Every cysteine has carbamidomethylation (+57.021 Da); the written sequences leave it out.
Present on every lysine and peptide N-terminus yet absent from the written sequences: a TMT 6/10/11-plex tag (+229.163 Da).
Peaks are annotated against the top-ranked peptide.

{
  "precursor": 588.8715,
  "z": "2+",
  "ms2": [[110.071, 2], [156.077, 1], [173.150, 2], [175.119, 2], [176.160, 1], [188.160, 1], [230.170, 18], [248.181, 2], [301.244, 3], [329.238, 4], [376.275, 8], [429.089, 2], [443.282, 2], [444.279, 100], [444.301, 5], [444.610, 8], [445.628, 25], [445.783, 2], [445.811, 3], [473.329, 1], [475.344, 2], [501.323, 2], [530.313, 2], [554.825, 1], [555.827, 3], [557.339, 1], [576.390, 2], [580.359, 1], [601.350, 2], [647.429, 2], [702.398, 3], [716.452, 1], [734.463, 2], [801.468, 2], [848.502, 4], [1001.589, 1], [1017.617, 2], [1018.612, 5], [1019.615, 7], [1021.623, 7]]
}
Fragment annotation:
376.28  y1 +K
475.34  y2 +V
576.39  y3 +T
647.43  y4 +A
734.46  y5 +S
848.50  y6 +N
329.24  b1 +V
443.28  b2 +N
530.31  b3 +S
601.35  b4 +A
702.40  b5 +T
801.47  b6 +V
716.45  y5-18
301.24  a1
580.36  prec-17^2+
230.17  whole tag
Call: VNSATVK
Estimated confidence: 0.99
Mods: only the fixed ones; Molecular formula: C46[13C]8H95N11[15N]2O15; Error: +0.4 ppm; Bonds covered: 6 of 6; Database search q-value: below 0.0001; From protein: Alpha-mannosidase 2 (Man2a1, P28494); Position in protein: 668-674; Species: Rattus norvegicus; Precursor neutral mass: 1175.728 Da; Order taken from the database: none

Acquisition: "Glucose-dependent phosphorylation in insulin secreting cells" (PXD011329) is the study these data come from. The material is from Rattus norvegicus. Recorded for this sample: strain: INS-1E; material: cell lysate; medium: Krebs-Ringer bicarbonate HEPES buffer; multiplexed conditions: high glucose 16.7 mM and low glucose 2.5 mM at 5, 30 and 60 min. The protease used was trypsin. Which instrument? LTQ Orbitrap Elite.